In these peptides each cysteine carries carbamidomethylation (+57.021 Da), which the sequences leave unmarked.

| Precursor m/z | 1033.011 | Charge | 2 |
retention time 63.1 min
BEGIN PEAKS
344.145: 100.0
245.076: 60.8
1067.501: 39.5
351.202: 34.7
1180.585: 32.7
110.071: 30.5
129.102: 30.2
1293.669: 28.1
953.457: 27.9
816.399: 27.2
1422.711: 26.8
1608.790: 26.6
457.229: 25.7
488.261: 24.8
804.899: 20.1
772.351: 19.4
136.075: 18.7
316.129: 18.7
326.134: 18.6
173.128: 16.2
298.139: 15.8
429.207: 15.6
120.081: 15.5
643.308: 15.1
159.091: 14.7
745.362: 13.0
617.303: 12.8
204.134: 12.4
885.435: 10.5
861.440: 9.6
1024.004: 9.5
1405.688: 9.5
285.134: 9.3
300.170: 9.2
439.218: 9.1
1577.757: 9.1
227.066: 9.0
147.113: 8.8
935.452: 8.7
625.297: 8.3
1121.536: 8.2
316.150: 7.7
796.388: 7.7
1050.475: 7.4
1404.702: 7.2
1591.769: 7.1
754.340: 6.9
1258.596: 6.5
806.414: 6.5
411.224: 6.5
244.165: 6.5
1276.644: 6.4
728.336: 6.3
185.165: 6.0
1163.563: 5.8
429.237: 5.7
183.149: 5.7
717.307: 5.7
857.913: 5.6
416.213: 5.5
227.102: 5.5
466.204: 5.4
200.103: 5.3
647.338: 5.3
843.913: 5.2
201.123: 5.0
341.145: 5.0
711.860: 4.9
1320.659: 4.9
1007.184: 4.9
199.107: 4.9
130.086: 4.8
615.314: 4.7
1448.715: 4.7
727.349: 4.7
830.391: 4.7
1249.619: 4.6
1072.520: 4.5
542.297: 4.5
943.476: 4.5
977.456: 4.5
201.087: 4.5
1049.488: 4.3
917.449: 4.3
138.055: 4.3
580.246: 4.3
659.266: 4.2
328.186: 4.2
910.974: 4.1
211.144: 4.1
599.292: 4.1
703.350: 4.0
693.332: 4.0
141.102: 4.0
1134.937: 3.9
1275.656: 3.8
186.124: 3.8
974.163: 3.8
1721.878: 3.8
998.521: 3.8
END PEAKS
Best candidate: EDVIWELLNHAQEHFGK - very high, 99%
Mods: none
Chemical formula: C94H137N25O28
Monoisotopic mass: 2064.0065 Da
From protein: Serotransferrin (TF, Q29443)
Position in protein: 283-299
Taxon: Bos taurus
Order not fixed by the main ion series: E1-D2
What each peak is: 147.113 y1, 204.134 y2, 351.202 y3, 488.261 y4, 617.303 y5, 745.362 y6, 816.399 y7, 953.457 y8, 1067.501 y9, 1180.585 y10, 1293.669 y11, 647.338 y11++, 1422.711 y12, 711.860 y12++, 1608.790 y13, 804.899 y13++, 1721.878 y14, 861.440 y14++, 910.974 y15++, 245.076 b2, 344.145 b3, 457.229 b4, 643.308 b5, 772.351 b6, 885.435 b7, 998.521 b8, 1249.619 b10, 1320.659 b11, 1448.715 b12, 1577.757 b13, 857.913 b14++, 129.102 y1-H2O, 130.086 y1-NH3, 186.124 y2-H2O, 599.292 y5-H2O, 727.349 y6-H2O, 728.336 y6-NH3, 935.452 y8-H2O, 1049.488 y9-H2O, 1050.475 y9-NH3, 1163.563 y10-NH3, 1275.656 y11-H2O, 1276.644 y11-NH3, 1404.702 y12-H2O, 1405.688 y12-NH3, 703.350 y12-NH3++, 1591.769 y13-NH3, 796.388 y13-NH3++, 227.066 b2-H2O, 326.134 b3-H2O, 439.218 b4-H2O, 625.297 b5-H2O, 754.340 b6-H2O, 316.150 a3, 429.237 a4, 615.314 a5, 1024.004 precursor-H2O++, 200.103 int AQ, 285.134 int HF, 300.170 int IW, 316.129 int WE, 328.186 int DVI, 466.204 int HAQE, 542.297 int IWEL, 110.071 immonium H, 120.081 immonium F, 159.091 immonium W

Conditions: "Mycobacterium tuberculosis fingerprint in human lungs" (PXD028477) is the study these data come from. Species in the dataset: Homo sapiens and Mycobacterium tuberculosis H37Rv. Sample conditions: material: exhaled breath condensate; extract: total protein, trypsin digest. Proteolysis: trypsin. Recorded on Q Exactive HF-X.